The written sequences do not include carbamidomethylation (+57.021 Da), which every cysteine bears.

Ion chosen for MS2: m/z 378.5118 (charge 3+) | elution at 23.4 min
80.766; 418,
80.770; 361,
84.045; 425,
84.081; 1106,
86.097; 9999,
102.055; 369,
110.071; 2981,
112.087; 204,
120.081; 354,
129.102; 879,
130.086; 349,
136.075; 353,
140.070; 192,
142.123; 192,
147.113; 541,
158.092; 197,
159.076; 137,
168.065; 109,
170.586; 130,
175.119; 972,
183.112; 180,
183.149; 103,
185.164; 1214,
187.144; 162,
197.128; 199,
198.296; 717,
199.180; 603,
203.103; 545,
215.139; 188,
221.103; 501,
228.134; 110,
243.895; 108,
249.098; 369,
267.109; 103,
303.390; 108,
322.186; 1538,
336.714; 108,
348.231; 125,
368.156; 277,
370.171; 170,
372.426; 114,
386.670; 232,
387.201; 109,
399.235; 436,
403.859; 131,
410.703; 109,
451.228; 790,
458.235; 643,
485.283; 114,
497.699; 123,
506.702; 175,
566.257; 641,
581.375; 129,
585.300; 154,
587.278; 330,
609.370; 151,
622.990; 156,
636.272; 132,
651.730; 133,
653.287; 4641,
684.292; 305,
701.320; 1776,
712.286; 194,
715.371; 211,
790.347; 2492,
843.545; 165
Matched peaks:
mz,ion
175.119,y1
322.186,y2
451.228,y3
566.257,y4
653.287,y5
790.347,y6
215.139,b2
158.092,y1-NH3
386.670,y6-H2O++
197.128,b2-H2O
187.144,a2
249.098,internal EH-H2O
267.109,internal EH
368.156,internal TEH
84.045,immonium E-H2O
86.097,immonium L/I
102.055,immonium E
110.071,immonium H
112.087,immonium R-NH3
120.081,immonium F
Candidates: {"LTEHSDEFR": "firm"}
Mass error: -1.2 ppm | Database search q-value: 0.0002 | Order not shown by the fragments: L1-T2

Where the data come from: This one is from Schistosoma mansoni. Sample details: material: esophageal fragment of adult worm; time: adult, 45 days after mouse infection. The peptides come from proteins digested with trypsin. What were the spectra measured on? Q Exactive HF.